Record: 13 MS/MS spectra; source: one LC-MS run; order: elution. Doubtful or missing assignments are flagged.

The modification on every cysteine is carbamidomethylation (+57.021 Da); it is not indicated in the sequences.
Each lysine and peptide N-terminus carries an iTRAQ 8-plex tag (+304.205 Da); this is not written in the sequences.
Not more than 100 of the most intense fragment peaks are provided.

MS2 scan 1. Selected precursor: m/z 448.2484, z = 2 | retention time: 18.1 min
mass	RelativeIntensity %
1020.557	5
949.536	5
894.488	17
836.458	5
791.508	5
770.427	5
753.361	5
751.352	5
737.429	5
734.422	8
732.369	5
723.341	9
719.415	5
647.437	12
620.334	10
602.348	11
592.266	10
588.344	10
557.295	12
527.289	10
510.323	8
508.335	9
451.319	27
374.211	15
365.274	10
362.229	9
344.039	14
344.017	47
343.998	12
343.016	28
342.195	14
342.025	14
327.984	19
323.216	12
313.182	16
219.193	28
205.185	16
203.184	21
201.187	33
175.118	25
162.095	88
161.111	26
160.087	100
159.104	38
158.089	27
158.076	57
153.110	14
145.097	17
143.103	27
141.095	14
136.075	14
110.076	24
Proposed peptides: unknown
Precursor neutral mass: 894.482 Da

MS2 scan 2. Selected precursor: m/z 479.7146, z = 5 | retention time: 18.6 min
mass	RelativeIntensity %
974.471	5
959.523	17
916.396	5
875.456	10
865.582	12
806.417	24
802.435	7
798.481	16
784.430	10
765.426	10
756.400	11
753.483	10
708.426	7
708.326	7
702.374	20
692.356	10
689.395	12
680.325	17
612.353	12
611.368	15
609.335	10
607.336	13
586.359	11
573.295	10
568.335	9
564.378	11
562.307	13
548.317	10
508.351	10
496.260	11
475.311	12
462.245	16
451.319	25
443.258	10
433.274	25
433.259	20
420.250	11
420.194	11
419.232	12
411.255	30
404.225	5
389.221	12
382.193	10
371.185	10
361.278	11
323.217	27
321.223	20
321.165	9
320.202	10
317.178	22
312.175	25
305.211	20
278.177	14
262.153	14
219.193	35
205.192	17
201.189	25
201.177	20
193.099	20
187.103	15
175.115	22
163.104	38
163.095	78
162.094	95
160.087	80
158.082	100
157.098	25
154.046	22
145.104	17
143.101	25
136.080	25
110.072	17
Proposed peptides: no peptide assigned
Precursor neutral mass: 2393.537 Da

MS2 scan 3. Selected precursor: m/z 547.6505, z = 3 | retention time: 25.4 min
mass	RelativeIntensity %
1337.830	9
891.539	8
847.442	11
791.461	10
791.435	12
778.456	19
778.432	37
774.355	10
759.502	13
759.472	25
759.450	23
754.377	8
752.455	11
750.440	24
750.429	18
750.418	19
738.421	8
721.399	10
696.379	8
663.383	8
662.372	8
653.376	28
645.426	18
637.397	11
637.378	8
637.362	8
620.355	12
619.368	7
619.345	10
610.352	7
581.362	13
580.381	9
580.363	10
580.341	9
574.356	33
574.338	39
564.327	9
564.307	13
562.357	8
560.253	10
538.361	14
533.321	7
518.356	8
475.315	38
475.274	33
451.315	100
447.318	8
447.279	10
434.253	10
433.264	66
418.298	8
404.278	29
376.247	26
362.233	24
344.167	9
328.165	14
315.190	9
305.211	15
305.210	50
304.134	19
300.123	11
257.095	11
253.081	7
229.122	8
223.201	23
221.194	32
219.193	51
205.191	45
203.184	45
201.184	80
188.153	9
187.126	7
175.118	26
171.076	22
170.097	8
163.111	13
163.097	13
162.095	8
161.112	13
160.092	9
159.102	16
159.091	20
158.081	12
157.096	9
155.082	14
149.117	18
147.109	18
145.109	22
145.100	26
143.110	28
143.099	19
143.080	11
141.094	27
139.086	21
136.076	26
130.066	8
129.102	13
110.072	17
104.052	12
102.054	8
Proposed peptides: unknown
Precursor neutral mass: 1639.930 Da

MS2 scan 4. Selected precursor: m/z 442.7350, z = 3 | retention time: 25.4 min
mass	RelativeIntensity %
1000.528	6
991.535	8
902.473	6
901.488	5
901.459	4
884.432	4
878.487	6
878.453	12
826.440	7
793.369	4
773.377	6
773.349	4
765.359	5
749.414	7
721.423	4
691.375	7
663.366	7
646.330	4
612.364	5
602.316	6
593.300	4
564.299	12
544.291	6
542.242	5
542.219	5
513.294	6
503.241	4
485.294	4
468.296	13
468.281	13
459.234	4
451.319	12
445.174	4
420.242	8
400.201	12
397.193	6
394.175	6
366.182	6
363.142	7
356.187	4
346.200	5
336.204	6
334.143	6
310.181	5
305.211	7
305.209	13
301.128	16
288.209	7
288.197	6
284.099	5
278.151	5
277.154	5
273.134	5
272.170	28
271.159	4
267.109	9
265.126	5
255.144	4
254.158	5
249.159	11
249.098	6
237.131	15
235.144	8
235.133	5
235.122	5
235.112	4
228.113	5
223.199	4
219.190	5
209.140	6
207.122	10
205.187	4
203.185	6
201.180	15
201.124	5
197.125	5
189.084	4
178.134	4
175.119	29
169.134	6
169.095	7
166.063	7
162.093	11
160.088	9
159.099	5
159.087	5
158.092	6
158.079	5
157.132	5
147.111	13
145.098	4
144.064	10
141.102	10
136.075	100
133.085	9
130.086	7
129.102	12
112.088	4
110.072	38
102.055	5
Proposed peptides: no peptide assigned
Precursor neutral mass: 1325.183 Da

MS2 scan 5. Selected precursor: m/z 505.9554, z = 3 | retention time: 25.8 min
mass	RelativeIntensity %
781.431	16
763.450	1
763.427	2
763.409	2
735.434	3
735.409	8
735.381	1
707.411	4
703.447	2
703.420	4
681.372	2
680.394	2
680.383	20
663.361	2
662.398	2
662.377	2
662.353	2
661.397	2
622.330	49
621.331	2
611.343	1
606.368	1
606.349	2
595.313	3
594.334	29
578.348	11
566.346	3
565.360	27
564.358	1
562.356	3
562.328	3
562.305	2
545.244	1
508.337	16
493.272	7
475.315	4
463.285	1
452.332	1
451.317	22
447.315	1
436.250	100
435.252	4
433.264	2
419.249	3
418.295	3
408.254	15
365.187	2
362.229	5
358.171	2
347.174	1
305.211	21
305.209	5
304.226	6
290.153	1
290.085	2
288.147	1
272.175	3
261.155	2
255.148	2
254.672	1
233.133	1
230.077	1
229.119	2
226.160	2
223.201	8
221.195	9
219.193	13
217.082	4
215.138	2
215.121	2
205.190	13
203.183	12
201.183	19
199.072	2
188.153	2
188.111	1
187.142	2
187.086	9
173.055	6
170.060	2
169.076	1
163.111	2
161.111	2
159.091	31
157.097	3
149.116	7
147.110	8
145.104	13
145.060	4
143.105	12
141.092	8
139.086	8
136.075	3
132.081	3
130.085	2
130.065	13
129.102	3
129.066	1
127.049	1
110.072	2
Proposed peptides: {"MIVSSEGGK": 0.20, "MWITNGGK at M+1": 0.15}
More than one sequence is compatible with the scan.
Precursor neutral mass: 1514.844 Da
Explained peaks (top candidate): 226.160: y1^2+, 254.672: y2^2+, 305.211: tag ion, 408.254: a1, 436.250: b1, 451.317: y1, 508.337: y2, 565.360: y3, 735.434: b4, 763.427: y5-H2O, 781.431: y5

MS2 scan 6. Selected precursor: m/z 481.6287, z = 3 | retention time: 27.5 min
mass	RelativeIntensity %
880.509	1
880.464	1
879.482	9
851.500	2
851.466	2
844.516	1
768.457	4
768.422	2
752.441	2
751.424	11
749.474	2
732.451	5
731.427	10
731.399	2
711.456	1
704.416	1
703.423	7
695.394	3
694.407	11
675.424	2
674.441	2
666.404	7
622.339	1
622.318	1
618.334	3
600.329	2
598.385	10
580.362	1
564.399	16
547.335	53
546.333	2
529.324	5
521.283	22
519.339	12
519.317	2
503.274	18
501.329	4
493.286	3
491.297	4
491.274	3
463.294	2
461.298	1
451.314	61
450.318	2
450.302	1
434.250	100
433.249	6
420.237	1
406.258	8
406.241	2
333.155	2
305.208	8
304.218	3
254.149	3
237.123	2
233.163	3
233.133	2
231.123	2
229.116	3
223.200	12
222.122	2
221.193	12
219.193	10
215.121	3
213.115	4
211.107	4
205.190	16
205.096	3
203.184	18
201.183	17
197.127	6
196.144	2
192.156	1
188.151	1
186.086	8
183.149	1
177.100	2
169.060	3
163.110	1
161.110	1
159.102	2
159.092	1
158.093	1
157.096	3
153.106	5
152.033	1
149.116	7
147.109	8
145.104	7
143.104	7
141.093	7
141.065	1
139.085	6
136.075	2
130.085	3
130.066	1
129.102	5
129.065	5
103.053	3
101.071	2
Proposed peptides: {"ELFGQIK": 0.90}
Modified residues: only the fixed ones
Share of listed intensity explained: 49%
Precursor neutral mass: 1441.864 Da
Explained peaks: 101.071: imm(Q), 158.093: internal GQ-CO, 177.100: internal FG-CO, 186.086: internal GQ, 205.096: internal FG, 305.208: tag ion, 333.155: internal FGQ, 406.258: a1, 434.250: b1, 451.314: y1, 519.339: a2, 529.324: b2-H2O, 547.335: b2, 564.399: y2, 666.404: a3, 674.441: y3-H2O, 675.424: y3-NH3, 694.407: b3, 732.451: y4-NH3, 749.474: y4, 751.424: b4, 879.482: b5

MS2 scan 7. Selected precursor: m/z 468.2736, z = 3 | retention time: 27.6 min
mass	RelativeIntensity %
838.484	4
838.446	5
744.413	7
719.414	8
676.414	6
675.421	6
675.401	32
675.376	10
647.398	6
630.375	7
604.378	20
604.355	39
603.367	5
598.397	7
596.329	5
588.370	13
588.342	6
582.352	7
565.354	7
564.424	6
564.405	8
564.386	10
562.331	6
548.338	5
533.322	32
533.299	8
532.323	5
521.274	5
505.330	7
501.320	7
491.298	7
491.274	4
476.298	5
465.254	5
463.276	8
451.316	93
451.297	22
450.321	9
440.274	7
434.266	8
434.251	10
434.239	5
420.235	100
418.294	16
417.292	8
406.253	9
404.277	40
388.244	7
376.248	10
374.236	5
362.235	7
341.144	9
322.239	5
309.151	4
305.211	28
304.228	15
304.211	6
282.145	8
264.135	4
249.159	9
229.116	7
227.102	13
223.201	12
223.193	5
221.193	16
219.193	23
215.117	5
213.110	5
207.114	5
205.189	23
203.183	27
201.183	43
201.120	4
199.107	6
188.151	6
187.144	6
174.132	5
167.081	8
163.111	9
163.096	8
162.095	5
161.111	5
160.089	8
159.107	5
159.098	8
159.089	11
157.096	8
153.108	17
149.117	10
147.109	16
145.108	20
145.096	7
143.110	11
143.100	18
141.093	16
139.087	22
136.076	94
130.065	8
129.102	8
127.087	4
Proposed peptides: unidentified
Precursor neutral mass: 1401.799 Da

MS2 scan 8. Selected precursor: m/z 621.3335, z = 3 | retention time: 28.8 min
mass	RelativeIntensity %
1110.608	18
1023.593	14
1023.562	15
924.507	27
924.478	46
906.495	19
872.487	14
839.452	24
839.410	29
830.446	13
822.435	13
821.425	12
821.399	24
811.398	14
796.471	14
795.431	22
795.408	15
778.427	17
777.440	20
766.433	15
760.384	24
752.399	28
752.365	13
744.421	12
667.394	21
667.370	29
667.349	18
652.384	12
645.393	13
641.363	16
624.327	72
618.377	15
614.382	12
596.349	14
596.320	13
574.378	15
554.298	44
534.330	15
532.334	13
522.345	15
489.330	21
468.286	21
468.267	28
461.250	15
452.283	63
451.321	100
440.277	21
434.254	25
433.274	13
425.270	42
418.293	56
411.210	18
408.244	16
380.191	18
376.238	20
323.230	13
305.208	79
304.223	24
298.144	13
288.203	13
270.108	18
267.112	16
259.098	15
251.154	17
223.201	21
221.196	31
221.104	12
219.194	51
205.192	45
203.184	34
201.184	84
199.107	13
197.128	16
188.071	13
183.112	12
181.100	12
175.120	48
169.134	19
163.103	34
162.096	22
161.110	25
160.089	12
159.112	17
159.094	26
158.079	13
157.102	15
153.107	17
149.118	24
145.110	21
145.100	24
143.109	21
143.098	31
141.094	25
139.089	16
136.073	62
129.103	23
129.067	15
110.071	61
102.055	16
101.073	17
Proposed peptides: {"FGDQSVEQIEHLR": 0.90}
Modified residues: only the fixed ones
Share of listed intensity explained: 26%
Precursor neutral mass: 1860.979 Da
Explained peaks: 101.073: imm(Q), 102.055: imm(E), 110.071: imm(H), 175.120: y1, 288.203: y2, 380.191: internal IEH, 425.270: y3, 452.283: b1, 554.298: y4, 624.327: b3, 667.394: y5, 752.399: b4, 777.440: y6-H2O, 778.427: y6-NH3, 821.399: b5-H2O, 839.410: b5, 906.495: y7-H2O, 924.478: y7, 1023.562: y8, 1110.608: y9

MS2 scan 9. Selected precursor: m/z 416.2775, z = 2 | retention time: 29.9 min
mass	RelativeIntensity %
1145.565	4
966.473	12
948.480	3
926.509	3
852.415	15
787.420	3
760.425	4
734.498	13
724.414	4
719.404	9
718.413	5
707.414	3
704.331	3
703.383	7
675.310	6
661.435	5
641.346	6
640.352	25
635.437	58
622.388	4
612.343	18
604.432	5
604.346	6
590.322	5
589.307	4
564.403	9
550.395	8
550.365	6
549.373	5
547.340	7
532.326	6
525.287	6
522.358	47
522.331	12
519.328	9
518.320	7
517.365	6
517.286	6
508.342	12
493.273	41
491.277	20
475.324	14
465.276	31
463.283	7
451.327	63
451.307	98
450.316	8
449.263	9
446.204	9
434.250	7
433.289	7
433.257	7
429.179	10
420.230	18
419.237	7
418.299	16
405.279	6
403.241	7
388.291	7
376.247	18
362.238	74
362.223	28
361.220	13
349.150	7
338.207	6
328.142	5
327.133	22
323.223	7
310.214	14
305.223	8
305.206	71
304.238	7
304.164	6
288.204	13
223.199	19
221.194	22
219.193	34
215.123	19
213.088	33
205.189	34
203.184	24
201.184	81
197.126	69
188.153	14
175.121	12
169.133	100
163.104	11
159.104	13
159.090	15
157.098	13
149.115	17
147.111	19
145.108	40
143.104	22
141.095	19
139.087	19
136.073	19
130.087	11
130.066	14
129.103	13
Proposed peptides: unknown
Precursor neutral mass: 830.540 Da

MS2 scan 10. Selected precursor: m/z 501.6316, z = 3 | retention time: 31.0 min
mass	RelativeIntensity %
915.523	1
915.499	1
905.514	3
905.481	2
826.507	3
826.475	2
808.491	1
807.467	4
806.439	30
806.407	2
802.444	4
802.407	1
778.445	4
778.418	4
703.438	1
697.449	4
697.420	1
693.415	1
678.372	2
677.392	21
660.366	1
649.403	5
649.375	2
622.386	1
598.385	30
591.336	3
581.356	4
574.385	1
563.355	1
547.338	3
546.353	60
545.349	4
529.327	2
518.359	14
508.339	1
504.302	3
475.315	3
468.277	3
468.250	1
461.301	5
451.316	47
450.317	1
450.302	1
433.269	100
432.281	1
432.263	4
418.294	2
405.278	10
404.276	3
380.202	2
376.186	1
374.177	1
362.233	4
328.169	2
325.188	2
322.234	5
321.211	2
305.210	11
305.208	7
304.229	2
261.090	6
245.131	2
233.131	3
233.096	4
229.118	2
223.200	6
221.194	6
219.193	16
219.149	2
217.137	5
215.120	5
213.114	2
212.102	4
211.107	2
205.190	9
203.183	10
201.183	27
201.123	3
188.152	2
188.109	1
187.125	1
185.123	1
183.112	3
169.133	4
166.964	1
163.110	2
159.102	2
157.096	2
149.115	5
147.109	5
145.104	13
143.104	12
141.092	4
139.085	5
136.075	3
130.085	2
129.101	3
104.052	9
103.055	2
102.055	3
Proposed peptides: {"QLMEVFK": 0.99}
Modified residues: only the fixed ones
Share of listed intensity explained: 59%
Precursor neutral mass: 1501.873 Da
Explained peaks: 102.055: imm(E), 104.052: imm(M), 201.123: internal EV-CO, 211.107: internal EV-H2O, 217.137: internal LM-CO, 229.118: internal EV, 233.096: internal ME-CO, 245.131: internal LM, 261.090: internal ME, 305.210: tag ion, 376.186: internal EVF, 405.278: a1, 433.269: b1, 451.316: y1, 518.359: a2, 529.327: b2-NH3, 546.353: b2, 581.356: y2-NH3, 598.385: y2, 649.403: a3, 660.366: b3-NH3, 677.392: b3, 697.449: y3, 778.445: a4, 806.439: b4, 808.491: y4-H2O

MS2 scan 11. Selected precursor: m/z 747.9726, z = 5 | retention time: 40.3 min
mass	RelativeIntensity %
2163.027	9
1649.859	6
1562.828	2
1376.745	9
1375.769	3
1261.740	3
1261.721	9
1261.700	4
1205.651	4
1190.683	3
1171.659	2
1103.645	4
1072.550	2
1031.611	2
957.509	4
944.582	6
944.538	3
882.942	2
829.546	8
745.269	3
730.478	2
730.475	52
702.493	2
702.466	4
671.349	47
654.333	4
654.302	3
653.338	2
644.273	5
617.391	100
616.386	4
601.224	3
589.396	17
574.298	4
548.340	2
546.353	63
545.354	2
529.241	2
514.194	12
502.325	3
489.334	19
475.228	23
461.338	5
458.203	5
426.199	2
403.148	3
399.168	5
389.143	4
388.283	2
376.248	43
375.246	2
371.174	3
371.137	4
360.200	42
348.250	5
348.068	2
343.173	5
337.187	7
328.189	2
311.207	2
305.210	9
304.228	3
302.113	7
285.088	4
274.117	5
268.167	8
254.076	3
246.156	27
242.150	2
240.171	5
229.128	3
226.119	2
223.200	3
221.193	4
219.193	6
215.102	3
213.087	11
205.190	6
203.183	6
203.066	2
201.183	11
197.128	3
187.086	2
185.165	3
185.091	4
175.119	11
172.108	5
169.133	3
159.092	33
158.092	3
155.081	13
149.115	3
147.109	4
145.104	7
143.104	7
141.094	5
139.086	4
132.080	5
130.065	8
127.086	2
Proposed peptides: none found
Precursor neutral mass: 3734.827 Da

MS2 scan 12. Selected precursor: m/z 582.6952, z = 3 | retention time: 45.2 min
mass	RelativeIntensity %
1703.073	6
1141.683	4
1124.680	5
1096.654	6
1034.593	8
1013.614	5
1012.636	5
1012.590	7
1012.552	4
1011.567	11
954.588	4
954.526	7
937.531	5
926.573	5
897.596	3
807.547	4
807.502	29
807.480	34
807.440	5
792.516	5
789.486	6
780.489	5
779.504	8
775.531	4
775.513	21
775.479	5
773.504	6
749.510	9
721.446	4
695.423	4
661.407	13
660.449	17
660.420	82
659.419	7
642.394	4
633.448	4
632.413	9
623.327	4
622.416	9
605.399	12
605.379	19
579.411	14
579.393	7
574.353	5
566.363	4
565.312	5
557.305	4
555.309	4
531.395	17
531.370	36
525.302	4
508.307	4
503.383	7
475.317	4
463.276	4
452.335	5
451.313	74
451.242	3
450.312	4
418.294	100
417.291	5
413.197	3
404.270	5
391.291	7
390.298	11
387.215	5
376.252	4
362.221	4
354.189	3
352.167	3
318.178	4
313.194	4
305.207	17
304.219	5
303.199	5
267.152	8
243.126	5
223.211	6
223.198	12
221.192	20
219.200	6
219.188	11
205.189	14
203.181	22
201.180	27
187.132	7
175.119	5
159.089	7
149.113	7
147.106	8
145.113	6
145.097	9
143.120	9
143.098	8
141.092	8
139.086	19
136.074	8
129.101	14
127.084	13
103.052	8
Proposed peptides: no confident match
Precursor neutral mass: 1745.064 Da

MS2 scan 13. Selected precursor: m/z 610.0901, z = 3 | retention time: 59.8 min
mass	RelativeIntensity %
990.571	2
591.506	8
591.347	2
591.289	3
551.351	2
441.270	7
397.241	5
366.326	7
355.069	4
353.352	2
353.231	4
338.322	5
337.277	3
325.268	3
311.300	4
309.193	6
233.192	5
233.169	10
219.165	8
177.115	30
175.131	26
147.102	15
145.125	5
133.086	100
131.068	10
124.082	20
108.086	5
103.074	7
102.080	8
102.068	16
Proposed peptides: no reliable match
Precursor neutral mass: 1827.248 Da

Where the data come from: This one is from Felis catus. The digestion used trypsin. Run on TripleTOF 5600.